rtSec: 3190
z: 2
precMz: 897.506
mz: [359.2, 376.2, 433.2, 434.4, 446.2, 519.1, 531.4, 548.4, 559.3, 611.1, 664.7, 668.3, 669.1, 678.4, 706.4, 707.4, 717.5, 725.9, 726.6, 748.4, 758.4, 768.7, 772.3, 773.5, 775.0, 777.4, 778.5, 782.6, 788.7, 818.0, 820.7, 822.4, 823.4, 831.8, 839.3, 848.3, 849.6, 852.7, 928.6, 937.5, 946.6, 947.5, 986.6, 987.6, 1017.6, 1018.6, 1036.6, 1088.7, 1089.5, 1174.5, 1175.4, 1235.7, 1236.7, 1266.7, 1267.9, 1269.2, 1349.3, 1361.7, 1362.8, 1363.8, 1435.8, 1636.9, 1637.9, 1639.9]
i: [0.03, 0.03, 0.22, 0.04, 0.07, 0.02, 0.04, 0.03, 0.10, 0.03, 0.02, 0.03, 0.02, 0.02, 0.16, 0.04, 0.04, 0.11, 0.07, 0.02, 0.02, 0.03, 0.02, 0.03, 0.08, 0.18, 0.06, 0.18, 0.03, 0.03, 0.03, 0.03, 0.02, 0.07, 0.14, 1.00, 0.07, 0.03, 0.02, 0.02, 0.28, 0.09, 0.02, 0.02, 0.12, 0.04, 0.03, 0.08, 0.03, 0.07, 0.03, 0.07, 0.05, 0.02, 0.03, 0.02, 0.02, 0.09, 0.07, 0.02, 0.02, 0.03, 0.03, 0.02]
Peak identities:
359.2: b1
376.2: y1
433.2: y2
434.4: y2 13C
446.2: b2
548.4: y3
559.3: b3
678.4: a4
706.4: b4
707.4: b4 13C
748.4: y5
777.4: b5
778.5: b5 13C
848.3: b6
849.6: y6
928.6: y7-H2O
946.6: y7
947.5: y7 13C
1017.6: y8
1088.7: y9
1089.5: y9 13C
1235.7: y10
1236.7: y10 13C
1361.7: b11
1362.8: b11 13C
1435.8: y12
Best candidate: [TMT6plex]-ESIFAAPTTVDGK[TMT6plex]
Certainty: 99%
Elemental formula: C75[13C]8H134N16[15N]2O25
Calculated mass: 1792.9977 Da
Intensity explained: 66%
Backbone bonds with an ion: 11 of 12

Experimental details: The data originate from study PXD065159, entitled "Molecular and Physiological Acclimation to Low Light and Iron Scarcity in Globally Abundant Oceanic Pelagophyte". Sample origin: Pelagomonas calceolata. The enzyme used for digestion was trypsin. Fragmentation by CID; spectra measured on LTQ Orbitrap Velos. MS2 resolution: low (0.5 m/z tolerance).